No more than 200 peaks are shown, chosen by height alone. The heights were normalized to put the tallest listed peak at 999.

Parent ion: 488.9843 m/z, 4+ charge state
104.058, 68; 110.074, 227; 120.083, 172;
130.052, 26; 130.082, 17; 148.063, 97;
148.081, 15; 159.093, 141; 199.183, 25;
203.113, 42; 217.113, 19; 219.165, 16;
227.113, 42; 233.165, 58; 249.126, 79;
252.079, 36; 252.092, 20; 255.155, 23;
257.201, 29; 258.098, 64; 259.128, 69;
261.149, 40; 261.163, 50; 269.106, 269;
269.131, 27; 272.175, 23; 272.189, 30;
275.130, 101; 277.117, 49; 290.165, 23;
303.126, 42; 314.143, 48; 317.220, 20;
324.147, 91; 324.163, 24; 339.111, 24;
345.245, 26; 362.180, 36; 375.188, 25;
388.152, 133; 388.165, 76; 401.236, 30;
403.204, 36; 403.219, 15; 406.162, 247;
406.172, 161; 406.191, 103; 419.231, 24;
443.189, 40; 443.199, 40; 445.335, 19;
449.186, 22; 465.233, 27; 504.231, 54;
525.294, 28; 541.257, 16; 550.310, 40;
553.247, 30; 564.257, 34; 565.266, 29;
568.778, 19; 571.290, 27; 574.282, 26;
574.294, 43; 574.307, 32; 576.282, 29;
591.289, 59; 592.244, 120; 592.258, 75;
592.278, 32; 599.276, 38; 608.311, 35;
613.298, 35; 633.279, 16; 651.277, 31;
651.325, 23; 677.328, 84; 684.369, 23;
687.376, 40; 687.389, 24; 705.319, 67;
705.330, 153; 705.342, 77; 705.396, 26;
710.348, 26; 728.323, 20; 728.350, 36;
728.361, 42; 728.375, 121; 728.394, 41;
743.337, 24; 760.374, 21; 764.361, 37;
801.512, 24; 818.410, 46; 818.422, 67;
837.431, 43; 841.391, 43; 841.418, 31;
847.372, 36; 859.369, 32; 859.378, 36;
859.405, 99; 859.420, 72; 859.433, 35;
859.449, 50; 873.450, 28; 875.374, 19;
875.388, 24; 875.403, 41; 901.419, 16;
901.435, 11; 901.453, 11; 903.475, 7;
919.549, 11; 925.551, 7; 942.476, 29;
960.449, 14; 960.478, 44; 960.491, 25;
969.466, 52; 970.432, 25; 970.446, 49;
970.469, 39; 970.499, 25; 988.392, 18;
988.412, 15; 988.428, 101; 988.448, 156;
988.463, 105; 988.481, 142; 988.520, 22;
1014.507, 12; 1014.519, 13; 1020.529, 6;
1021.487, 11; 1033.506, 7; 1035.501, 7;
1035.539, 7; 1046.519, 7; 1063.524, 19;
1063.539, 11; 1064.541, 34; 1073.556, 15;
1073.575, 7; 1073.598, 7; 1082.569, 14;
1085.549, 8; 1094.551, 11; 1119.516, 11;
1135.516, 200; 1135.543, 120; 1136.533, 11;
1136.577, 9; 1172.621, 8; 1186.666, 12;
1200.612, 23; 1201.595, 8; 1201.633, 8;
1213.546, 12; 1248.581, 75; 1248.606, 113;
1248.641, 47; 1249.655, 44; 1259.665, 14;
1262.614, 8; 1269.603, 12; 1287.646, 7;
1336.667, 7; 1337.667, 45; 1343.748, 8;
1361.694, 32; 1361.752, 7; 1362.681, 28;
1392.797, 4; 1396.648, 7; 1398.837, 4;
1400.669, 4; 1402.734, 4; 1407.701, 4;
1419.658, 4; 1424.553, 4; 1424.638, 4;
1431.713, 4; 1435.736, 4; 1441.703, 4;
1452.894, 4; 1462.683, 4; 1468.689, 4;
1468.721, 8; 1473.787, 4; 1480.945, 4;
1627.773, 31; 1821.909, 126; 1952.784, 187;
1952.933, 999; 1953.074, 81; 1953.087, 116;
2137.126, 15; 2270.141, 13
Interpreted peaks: 148.063: y1, 261.149: y2, 728.375: y6, 859.405: y7, 988.448: y8, 1135.516: y9, 1248.606: y10, 1361.694: y11, 1821.909: y14, 269.106: b2, 406.162: b3, 592.244: b4, 705.330: b5, 818.410: b6, 1094.551: b8, 613.298: b9++, 1468.689: b11, 130.052: y1-H2O, 710.348: y6-H2O, 841.391: y7-H2O, 970.446: y8-H2O, 388.152: b3-H2O, 564.257: a4, 677.328: a5, 1952.933: precursor, 504.231: int(EMSR), 550.310: int(HWLL), 574.294: int(HHWL), 110.074: immonium H, 120.083: immonium F, 159.093: immonium W, 1136.533: y9 isotope, 1362.681: y11 isotope
Candidate peptides:
1. MHHWLLFEMSRHSLE (confidence 99%)
Mods: none; Calculated monoisotopic mass: 1951.9185 Da; Error: -5.3 ppm; Intensity explained: 43%; Cleavages seen: 12 of 14; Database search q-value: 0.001

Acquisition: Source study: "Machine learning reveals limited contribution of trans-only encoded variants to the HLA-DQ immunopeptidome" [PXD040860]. The sample material stems from Homo sapiens. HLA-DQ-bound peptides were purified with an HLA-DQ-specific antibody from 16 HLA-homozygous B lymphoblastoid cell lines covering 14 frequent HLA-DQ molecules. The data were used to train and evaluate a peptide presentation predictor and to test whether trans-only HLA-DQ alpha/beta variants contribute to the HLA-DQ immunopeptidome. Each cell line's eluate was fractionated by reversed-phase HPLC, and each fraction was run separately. No enzymatic digestion preceded the measurement of these peptides. Spectra were acquired on TripleTOF 5600.